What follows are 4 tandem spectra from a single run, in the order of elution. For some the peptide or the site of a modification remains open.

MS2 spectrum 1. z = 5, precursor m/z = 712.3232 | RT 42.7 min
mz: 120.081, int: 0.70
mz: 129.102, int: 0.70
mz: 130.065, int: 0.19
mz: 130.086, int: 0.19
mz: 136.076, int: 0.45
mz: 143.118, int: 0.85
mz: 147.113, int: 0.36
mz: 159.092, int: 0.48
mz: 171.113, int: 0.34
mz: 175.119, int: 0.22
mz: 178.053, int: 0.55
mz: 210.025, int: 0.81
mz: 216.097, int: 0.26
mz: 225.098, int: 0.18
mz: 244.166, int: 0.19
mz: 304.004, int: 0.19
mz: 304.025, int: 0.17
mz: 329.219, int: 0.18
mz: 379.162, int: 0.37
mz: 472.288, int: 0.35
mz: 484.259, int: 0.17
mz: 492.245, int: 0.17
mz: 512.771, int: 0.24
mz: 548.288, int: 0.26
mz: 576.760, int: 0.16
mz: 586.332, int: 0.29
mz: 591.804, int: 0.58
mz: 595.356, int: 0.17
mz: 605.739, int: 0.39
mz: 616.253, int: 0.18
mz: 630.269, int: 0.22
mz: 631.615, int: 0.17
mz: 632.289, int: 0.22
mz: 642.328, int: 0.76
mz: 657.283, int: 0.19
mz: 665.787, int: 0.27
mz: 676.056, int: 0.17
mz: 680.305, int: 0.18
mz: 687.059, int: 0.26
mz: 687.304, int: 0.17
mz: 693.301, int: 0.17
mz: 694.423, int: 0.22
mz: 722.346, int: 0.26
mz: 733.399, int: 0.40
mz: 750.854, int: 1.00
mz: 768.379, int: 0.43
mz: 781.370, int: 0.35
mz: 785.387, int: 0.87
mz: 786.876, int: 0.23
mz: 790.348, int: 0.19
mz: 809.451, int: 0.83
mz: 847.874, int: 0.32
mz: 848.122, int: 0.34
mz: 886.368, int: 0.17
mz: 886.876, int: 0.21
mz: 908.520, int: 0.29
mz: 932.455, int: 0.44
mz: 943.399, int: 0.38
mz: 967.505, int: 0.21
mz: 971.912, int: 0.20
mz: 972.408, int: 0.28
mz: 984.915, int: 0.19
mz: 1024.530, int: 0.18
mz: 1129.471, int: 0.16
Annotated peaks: y1 175.119, y4 472.288, y5 586.332, y6 733.399, y8 967.505, y8(2+) 484.259, y9 1024.530, y9(2+) 512.771, y10(2+) 548.288, y11(2+) 591.804, y12(2+) 642.328, y13(2+) 722.346, y14(2+) 750.854, b2 171.113, b17(2+) 943.399, b18-18(2+) 984.915, a2 143.118, a3 244.166, internal SAG 216.097, Imm-F 120.081
Interpretation: GLTEGLHGFHVHEFGDNTAGC[+57.0215]TSAGPHFNPLSR with a potassium ion in place of a proton (+37.956 Da) (unlocalised) [about even]
Precursor neutral mass: 3556.580 Da

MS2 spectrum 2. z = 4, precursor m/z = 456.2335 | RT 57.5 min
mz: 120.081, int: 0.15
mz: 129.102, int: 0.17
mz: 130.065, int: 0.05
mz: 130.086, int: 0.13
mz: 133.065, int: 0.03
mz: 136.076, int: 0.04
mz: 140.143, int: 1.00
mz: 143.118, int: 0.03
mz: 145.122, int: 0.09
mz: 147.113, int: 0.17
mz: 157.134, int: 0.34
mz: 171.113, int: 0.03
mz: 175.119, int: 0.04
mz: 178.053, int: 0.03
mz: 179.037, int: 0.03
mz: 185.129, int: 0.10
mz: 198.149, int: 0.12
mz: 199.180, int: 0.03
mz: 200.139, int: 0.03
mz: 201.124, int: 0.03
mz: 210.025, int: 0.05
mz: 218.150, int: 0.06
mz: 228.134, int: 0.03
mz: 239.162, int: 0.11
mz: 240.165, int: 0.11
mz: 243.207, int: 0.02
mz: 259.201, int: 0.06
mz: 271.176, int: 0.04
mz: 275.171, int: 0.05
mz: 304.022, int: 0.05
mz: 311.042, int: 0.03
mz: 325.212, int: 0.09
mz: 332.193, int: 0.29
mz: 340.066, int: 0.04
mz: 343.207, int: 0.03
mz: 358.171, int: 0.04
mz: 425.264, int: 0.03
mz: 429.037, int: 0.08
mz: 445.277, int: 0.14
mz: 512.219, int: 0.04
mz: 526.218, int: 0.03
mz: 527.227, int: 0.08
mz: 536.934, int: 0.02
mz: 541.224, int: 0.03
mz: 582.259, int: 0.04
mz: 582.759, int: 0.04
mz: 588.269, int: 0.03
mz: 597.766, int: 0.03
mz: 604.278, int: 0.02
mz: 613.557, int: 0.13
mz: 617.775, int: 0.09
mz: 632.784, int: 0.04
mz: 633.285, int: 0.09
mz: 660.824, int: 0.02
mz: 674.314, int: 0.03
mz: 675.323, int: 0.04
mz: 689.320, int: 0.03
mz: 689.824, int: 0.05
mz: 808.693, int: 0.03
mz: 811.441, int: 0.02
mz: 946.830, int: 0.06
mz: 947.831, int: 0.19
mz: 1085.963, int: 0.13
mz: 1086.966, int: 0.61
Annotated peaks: y1 147.113, y2 218.150, y3 275.171, y4 332.193, y5 445.277, b2 185.129, b11(2+) 632.784, b12(2+) 689.320, y1-18 129.102, y1-17 130.086, y2-18 200.139, y2-17 201.124, a2 157.134, internal LGG 228.134, Imm-F 120.081, b12(2+) iso1 689.824
Interpretation: ALESPERPFLAILGGAK plus an iron(III) ion in place of three protons (+52.911 Da), site not determined [about even]
Precursor neutral mass: 1820.905 Da

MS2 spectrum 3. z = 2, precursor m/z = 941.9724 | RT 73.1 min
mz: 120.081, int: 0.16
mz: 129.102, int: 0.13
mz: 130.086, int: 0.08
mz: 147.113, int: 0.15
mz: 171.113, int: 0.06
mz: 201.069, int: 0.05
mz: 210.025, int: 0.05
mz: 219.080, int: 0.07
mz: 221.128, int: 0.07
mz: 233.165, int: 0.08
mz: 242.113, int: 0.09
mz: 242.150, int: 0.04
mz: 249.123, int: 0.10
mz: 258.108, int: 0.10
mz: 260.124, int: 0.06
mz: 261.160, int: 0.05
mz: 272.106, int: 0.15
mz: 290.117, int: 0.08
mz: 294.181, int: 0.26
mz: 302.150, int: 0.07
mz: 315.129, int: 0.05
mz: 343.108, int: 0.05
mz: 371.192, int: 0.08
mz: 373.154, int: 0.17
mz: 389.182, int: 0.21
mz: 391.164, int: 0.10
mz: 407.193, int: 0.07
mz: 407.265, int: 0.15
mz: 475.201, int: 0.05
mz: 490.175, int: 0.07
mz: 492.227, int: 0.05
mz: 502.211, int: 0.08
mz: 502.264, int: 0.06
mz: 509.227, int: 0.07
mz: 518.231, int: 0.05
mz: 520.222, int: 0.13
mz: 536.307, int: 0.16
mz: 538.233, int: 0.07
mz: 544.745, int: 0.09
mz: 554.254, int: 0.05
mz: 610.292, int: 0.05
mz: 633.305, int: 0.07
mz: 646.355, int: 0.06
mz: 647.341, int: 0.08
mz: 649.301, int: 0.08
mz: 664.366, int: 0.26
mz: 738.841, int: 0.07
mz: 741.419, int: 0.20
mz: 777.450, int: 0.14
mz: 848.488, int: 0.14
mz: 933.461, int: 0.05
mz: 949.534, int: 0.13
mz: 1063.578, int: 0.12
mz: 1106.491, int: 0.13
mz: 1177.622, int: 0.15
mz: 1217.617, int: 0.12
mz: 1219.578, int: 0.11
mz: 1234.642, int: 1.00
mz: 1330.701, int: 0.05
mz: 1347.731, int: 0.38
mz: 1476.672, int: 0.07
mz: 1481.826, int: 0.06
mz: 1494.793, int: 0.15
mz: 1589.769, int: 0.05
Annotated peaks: y1 147.113, y2 294.181, y3 407.265, y4 536.307, y5 664.366, y6 777.450, y7 848.488, y8 949.534, y9 1063.578, y10 1177.622, y11 1234.642, y12 1347.731, y13 1494.793, b6 649.301, b11 1106.491, b12 1219.578, b14 1476.672, b15 1589.769, y1-18 129.102, y1-17 130.086, y5-18 646.355, y5-17 647.341, y11-17 1217.617, y12-17 1330.701, b3-64 242.113, parent-17(2+) 933.461, internal IG 171.113, internal FI-28 233.165, internal IQ 242.150, internal QE 258.108, internal FI 261.160, internal AT[-18.0106]F 302.150, internal IQE 371.192, internal SAT[-18.0106]F 389.182, Imm-F 120.081
Interpretation: M[+15.9949]SAT[-18.0106]FIGNNTAIQELFK [about even] / M[+15.9949]S[-18.0106]ATFIGNNTAIQELFK [about even]
Organism: Homo sapiens
Precursor neutral mass: 1881.930 Da

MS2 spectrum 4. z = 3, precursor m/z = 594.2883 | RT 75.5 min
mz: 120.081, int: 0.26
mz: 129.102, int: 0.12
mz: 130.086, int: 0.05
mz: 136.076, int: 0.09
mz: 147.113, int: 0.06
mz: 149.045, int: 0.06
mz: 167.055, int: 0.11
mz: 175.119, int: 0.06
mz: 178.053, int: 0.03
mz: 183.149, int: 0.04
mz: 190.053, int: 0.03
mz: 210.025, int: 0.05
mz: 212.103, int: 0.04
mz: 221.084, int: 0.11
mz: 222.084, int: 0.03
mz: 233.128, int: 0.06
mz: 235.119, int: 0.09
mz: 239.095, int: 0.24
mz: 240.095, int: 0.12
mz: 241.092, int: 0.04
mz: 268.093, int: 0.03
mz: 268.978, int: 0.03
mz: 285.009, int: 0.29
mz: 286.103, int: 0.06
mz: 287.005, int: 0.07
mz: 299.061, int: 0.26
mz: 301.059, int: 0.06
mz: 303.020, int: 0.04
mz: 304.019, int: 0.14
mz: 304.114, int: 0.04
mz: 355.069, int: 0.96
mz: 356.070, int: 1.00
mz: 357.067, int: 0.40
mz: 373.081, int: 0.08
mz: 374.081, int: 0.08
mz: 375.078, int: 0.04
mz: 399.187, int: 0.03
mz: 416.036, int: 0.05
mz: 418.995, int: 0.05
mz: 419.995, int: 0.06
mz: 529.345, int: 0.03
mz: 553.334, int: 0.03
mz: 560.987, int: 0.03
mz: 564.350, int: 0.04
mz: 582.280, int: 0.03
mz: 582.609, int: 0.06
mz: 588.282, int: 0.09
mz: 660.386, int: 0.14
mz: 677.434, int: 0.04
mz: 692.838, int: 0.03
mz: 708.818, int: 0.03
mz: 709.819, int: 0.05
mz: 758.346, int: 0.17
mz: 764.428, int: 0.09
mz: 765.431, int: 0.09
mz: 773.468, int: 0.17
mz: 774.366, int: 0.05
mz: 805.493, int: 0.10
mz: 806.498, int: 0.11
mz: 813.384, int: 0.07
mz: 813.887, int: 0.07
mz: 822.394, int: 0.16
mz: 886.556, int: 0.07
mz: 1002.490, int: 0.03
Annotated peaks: none
Interpretation: unidentified
Precursor neutral mass: 1779.843 Da

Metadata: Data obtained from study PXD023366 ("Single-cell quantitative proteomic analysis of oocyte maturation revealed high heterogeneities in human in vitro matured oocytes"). In terms of species, the sample is from Homo sapiens. Single-cell label-free proteomics compared human oocytes at the germinal vesicle (immature) stage with metaphase II oocytes matured in vitro or in vivo, to describe protein changes during maturation and heterogeneity of in vitro matured oocytes. Several oocytes were often taken from the same donor. Sample conditions: material: oocyte (single cell); time: metaphase II; treatment: in vivo maturation. Proteins were cut into peptides with trypsin. Note that the data were acquired on Q Exactive HF with HCD fragmentation.